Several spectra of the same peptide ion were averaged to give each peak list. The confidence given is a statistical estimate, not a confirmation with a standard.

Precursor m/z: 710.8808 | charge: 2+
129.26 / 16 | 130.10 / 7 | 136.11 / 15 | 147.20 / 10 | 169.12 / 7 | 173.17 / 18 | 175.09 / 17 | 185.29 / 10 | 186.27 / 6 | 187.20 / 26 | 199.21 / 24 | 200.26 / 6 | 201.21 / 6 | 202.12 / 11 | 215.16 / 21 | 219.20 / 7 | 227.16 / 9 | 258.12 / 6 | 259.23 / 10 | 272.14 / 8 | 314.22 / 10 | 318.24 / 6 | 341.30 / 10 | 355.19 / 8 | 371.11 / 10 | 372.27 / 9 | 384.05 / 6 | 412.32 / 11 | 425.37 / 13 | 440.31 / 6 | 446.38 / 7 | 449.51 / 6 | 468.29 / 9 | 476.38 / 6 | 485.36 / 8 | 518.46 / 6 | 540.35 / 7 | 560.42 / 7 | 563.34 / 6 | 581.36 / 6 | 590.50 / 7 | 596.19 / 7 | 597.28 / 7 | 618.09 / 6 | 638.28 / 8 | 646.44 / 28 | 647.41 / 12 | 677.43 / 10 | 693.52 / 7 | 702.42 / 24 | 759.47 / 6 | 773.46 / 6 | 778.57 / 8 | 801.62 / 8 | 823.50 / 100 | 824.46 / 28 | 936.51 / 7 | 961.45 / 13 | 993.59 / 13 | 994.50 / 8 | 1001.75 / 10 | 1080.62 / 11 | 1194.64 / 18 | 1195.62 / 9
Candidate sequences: {"IINSGLPGEDHLR": 0.99}
Modifications: none; Chemical formula: C61H101N19O20; Order not fixed by the main ion series: P7-E9, H11-L12
Peak assignments:
- 175.09: y1
- 425.37: y3
- 540.35: y4
- 823.50: y7
- 412.32: y7++
- 936.51: y8
- 993.59: y9
- 1080.62: y10
- 1194.64: y11
- 227.16: b2
- 341.30: b3
- 485.36: b5
- 468.29: b5-NH3
- 581.36: b6-NH3
- 677.43: b7-H2O
- 199.21: a2
- 824.46: y7 iso1
- 994.50: y9 iso1
- 1195.62: y11 iso1

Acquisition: Species sampled: Zea mays. Fragmentation = HCD. Fragment m/z values are accurate only to about 0.5.